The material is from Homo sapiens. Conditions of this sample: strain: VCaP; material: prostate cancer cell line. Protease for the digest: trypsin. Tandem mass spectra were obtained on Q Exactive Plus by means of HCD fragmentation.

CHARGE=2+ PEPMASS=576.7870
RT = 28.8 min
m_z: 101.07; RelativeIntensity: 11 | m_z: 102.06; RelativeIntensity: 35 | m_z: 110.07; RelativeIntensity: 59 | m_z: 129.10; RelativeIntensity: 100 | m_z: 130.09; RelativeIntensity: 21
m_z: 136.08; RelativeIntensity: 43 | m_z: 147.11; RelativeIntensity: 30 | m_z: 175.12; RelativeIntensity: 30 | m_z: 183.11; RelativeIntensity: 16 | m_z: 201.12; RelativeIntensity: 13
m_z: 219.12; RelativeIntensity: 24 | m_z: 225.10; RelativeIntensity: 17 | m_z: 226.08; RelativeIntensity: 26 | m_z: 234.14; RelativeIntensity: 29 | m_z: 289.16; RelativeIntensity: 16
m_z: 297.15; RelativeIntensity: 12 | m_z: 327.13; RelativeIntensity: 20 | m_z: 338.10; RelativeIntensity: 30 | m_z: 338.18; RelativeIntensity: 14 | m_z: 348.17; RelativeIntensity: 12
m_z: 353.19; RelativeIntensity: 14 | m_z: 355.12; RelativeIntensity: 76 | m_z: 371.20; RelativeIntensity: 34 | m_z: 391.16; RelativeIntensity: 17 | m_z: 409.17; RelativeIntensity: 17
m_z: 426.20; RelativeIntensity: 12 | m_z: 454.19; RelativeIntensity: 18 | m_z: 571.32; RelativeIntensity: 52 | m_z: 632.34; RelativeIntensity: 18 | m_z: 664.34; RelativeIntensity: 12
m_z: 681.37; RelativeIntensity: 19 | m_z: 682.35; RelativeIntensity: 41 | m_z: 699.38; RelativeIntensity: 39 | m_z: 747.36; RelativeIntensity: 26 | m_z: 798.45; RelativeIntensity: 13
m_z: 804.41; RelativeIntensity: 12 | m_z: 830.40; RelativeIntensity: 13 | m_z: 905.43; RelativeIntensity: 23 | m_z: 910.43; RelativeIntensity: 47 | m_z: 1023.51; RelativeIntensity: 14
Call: ENE(-18.01)VQSLHSK (0.65); or E(-18.01)NEVQSLHSK (0.25)
From protein: Kinectin (KTN1, Q86UP2) | Neutral mass: 1151.559 Da
Ion assignments (first sequence): Q immonium = 101.07; a1 = 102.06; H immonium = 110.07; y1-H2O = 129.10; y1-NH3 = 130.09; y1 = 147.11; int SL-H2O = 183.11; int SL = 201.12; int HS = 225.10; b2-H2O = 226.08; y2 = 234.14; a3 = 327.13; b3-NH3 = 338.10; int SLH = 338.18; y3-H2O = 353.19; b3 = 355.12; y3 = 371.20; a4 = 426.20; b4 = 454.19; y5 = 571.32; y6-H2O = 681.37; y6-NH3 = 682.35; y6 = 699.38; y7 = 798.45; y9 = 1023.51